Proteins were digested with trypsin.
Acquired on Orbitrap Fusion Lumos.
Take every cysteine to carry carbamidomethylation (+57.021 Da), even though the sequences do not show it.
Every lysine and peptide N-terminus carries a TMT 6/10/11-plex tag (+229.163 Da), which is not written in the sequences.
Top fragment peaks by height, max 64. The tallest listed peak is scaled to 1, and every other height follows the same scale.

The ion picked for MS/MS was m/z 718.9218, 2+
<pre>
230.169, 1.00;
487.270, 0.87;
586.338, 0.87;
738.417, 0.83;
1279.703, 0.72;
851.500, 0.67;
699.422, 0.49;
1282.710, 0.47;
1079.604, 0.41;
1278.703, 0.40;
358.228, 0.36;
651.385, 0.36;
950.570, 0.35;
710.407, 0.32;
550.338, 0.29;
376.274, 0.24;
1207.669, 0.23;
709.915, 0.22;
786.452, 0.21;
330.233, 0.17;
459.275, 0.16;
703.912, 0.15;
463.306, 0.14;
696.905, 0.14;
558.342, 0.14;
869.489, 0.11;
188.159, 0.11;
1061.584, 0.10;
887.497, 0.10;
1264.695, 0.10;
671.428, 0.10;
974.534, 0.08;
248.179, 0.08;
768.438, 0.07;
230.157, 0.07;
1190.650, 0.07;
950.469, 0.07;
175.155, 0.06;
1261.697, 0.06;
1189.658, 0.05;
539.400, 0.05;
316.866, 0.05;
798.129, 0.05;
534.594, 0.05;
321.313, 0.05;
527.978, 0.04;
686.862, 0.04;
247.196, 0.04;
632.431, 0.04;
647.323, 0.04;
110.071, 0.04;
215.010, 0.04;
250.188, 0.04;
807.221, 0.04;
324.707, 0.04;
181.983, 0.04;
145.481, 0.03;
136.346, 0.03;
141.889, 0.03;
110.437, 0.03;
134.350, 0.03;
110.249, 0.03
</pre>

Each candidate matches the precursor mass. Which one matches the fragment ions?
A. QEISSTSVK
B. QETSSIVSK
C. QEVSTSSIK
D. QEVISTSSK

Final answer: D, QEVISTSSK. b and y ions matched to peaks: 6 for A, 8 for B, 8 for C and 15 for D.

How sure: near certain
Explained peaks:
m/z 230.169: tag ion
m/z 330.233: a1
m/z 358.228: b1
m/z 376.274: y1
m/z 459.275: a2
m/z 463.306: y2
m/z 487.270: b2
m/z 550.338: y3
m/z 558.342: a3
m/z 586.338: b3
m/z 651.385: y4
m/z 671.428: a4
m/z 699.422: b4
m/z 709.915: precursor-H2O++
m/z 710.407: precursor-NH3++
m/z 738.417: y5
m/z 768.438: b5-H2O
m/z 786.452: b5
m/z 851.500: y6
m/z 869.489: b6-H2O
m/z 887.497: b6
m/z 950.570: y7
m/z 974.534: b7
m/z 1079.604: y8